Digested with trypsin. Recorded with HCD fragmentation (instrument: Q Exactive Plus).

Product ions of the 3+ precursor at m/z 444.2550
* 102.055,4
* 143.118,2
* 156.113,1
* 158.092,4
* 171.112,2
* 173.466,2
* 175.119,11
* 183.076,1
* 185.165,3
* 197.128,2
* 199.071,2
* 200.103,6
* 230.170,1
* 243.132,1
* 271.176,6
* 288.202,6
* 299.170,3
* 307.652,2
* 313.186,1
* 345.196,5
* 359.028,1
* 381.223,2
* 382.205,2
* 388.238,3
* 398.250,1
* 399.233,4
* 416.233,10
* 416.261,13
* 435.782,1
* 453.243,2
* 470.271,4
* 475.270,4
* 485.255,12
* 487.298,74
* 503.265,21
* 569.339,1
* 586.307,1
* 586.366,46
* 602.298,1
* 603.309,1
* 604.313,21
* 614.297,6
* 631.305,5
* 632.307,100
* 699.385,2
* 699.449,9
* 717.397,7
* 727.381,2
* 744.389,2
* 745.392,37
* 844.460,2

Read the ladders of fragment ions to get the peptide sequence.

With a charge of 3+, the precursor at m/z 444.2550 amounts to 1329.743 Da as a neutral molecule.

y ions in order from the C-terminus, measured from water plus a proton (19.018):
y1 175.119: +156.101 = R
y2 288.202: +113.083 = L/I
y3 416.261: +128.059 = Q
y4 487.298: +71.037 = A
y5 586.366: +99.068 = V
y6 699.449: +113.083 = L/I
Whole peptide (MH+) minus the last y ion: 631.30 = a gap that this step does not resolve

The b ladder begins at 1.007 (a proton) and is read from the N-terminus:
b1 345.196: +344.189 = D with the terminal +229.16
b2 416.233: +71.037 = A
b3 503.265: +87.032 = S
b4 632.307: +129.042 = E
b5 745.392: +113.085 = L/I
b6 844.460: +99.068 = V

The spectrum is assigned to [+229.1629]-DASELVAQLR, calculated mass 1329.746 Da. The mass differences alone cannot distinguish L from I.

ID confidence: firm
Explained peaks:
632.31,b4
487.30,y4
586.37,y5
745.39,b5
503.27,b3
604.31,a4
416.26,y3
485.26,b3-H2O
175.12,y1
416.23,b2
699.45,y6
717.40,a5
200.10,AQ internal
271.18,y2-NH3
288.20,y2
614.30,b4-H2O
345.20,b1
399.23,y3-NH3
475.27,a3
102.06,immonium E
470.27,y4-NH3
158.09,y1-NH3
388.24,a2
299.17,VAQ internal
727.38,b5-H2O
143.12,VA-CO internal
844.46,b6
171.11,VA internal
230.17,intact tag
313.19,AQL internal
569.34,y5-NH3
243.13,EL internal
398.25,y3-H2O